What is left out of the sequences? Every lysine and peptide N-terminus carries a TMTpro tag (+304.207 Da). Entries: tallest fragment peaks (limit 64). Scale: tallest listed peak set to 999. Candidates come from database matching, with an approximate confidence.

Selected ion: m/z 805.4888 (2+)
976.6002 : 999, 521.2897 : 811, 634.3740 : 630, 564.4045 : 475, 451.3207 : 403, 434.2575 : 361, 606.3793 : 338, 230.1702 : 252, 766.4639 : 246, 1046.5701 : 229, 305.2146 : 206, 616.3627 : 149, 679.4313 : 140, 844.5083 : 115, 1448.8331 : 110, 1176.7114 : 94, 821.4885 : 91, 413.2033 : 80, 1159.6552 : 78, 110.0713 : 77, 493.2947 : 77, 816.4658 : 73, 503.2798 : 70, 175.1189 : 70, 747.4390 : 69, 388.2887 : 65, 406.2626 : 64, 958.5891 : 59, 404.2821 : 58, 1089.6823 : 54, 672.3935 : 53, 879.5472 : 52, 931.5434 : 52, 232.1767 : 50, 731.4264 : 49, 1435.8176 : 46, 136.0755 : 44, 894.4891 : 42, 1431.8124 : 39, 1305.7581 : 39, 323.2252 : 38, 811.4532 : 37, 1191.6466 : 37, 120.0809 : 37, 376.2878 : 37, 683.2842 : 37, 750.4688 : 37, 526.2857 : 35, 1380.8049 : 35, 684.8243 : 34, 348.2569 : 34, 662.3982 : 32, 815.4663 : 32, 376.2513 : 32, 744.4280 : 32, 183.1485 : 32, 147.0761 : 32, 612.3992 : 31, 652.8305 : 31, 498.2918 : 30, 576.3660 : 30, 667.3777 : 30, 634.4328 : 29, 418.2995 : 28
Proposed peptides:
1. ESIPLSDLK (99%)
Molecular formula: C60[13C]14H126N12[15N]4O22
Calculated mass: 1608.9584 Da
Matched intensity: 75%
Backbone bonds with an ion: 8 of 8
Source protein: TBC domain-containing protein kinase-like protein (Tbck, Q8BM85)
Residues: 748-756
Protein's organism: Mus musculus
Peak labels:
mz,ion
976.6002,y6
521.2897,b2
634.3740,b3
564.4045,y2
451.3207,y1
434.2575,b1
606.3793,a3
766.4639,y4
1046.5701,b7
305.2146,intact tag
616.3627,b3-H2O
679.4313,y3
844.5083,b5
1176.7114,y8
413.2033,int PLSD
1159.6552,b8
493.2947,a2
503.2798,b2-H2O
406.2626,a1
958.5891,y6-H2O
1089.6823,y7
879.5472,y5
931.5434,b6
731.4264,b4
526.2857,int PLSDL

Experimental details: The specimen is from Mus musculus. Sample details: strain: C57BL/6J; genotype: wild type; mixed in run: ages 6, 15, 24 and 30 months. Proteins were digested with trypsin. The experiment used Orbitrap Fusion Lumos as its mass spectrometer.